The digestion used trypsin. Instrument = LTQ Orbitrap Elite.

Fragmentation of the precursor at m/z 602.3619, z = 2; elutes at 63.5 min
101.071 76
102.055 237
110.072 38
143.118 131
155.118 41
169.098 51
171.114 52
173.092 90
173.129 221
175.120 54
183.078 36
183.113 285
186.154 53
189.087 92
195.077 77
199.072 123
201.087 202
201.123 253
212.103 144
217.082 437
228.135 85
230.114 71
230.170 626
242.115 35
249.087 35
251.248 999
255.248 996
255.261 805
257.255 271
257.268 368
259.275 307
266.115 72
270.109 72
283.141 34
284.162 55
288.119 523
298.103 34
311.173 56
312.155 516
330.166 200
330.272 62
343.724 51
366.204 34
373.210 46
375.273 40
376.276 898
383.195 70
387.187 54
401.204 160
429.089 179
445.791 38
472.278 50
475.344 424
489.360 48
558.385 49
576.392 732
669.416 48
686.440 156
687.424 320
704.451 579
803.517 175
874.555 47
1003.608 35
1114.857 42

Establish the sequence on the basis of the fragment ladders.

The precursor's neutral mass is 1202.709 Da, given m/z 602.3619 and charge 2+.

Reading the y ions from the C-terminus, with water plus a proton (19.018) as the start:
y1 376.276: +357.258 = K(+229.16)
y2 475.344: +99.068 = V
y3 576.392: +101.048 = T
y4 704.451: +128.059 = Q
y5 803.517: +99.066 = V
y6 874.555: +71.038 = A
y7 1003.608: +129.053 = E
What remains between the final y ion and the whole peptide (MH+)? 200.11 = possibly L/I + S, or T + V

The b series goes from the N-terminus, and its starting value is a proton (1.007):
b2 201.123: +200.116 = possibly L/I + S, or T + V
b3 330.166: +129.043 = E
b4 401.204: +71.038 = A

Sequence with mass gaps: [200.116 Da]EAVQTVK[+229.1629].

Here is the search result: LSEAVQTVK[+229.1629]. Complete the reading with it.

200.116: LS, 200.116 by calculation
The peptide's calculated mass is 1202.707 Da.

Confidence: very high
Assignments:
mz,ion
376.276,y1 +K[+229.1629]
475.344,y2 +V
576.392,y3 +T
704.451,y4 +Q
803.517,y5 +V
874.555,y6 +A
1003.608,y7 +E
201.123,b2 +LS
330.166,b3 +E
401.204,b4 +A
558.385,y3-H2O
686.440,y4-H2O
687.424,y4-NH3
343.724,y4-H2O^2
183.113,b2-H2O
312.155,b3-H2O
383.195,b4-H2O
173.129,a2
373.210,a4
270.109,int. SEA-H2O
288.119,int. SEA
387.187,int. SEAV
101.071,imm. Q
102.055,imm. E
230.170,cleaved tag